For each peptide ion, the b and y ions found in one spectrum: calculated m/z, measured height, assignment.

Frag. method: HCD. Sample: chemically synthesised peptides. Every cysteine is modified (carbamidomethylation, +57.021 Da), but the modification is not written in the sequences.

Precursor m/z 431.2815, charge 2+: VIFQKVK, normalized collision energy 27
147.113(4) (y(1))
213.160(21) (b(2))
246.181(2) (y(2))
325.205(11) (y(5)^2)
360.228(1) (b(3))
374.276(5) (y(3))
381.747(11) (y(6)^2)
502.335(8) (y(4))
616.382(2) (b(5))
649.403(100) (y(5))
715.450(2) (b(6))
762.487(15) (y(6))

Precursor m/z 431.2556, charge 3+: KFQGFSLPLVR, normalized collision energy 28
175.119(4) (y(1))
242.666(54) (y(4)^2)
274.187(6) (y(2))
299.208(1) (y(5)^2)
348.179(3) (b(6)^2)
387.271(11) (y(3))
404.229(1) (b(3))
461.251(4) (b(4))
484.324(100) (y(4))
597.408(2) (y(5))
608.319(5) (b(5))
684.440(3) (y(6))
695.351(23) (b(6))
808.435(6) (b(7))

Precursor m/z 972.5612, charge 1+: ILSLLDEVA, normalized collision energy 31
189.123(3) (y(2))
227.175(49) (b(2))
314.207(100) (b(3))
427.292(56) (b(4))
540.376(11) (b(5))
546.277(2) (y(5))
655.403(18) (b(6))
784.445(15) (b(7))
883.513(2) (b(8))

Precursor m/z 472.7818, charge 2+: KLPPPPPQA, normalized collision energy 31
218.114(12) (y(2))
218.650(13) (b(4)^2)
242.186(33) (b(2))
267.176(100) (b(5)^2)
315.166(52) (y(3))
315.702(43) (b(6)^2)
339.239(23) (b(3))
364.229(8) (b(7)^2)
412.219(77) (y(4))
428.258(8) (b(8)^2)
436.292(85) (b(4))
509.272(88) (y(5))
533.345(60) (b(5))
606.325(56) (y(6))
630.397(23) (b(6))
703.377(47) (y(7))
727.450(5) (b(7))
855.509(4) (b(8))

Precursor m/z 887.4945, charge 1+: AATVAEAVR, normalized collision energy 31
175.119(100) (y(1))
244.129(18) (b(3))
343.198(35) (b(4))
345.224(84) (y(3))
414.235(18) (b(5))
543.277(40) (b(6))
614.314(36) (b(7))

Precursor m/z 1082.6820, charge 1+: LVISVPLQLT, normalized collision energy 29
120.066(2) (y(1))
213.160(9) (b(2))
326.244(5) (b(3))
361.208(12) (y(3))
413.276(15) (b(4))
512.344(7) (b(5))
571.345(100) (y(5))
670.413(4) (y(6))
850.540(2) (b(8))
870.529(8) (y(8))
963.624(3) (b(9))

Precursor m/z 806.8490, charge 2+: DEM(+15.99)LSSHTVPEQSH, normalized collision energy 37
156.077(100) (y(1))
243.109(48) (y(2))
245.077(28) (b(2))
371.167(11) (y(3))
392.112(40) (b(3))
467.723(5) (y(8)^2)
500.210(7) (y(4))
505.196(5) (b(4))
554.755(1) (y(10)^2)
592.228(3) (b(5))
597.263(93) (y(5))
611.297(2) (y(11)^2)
696.331(9) (y(6))
797.379(7) (y(7))
816.319(5) (b(7))
917.367(12) (b(8))
934.438(19) (y(8))
1016.435(7) (b(9))
1021.470(3) (y(9))
1108.502(4) (y(10))
1242.531(2) (b(11))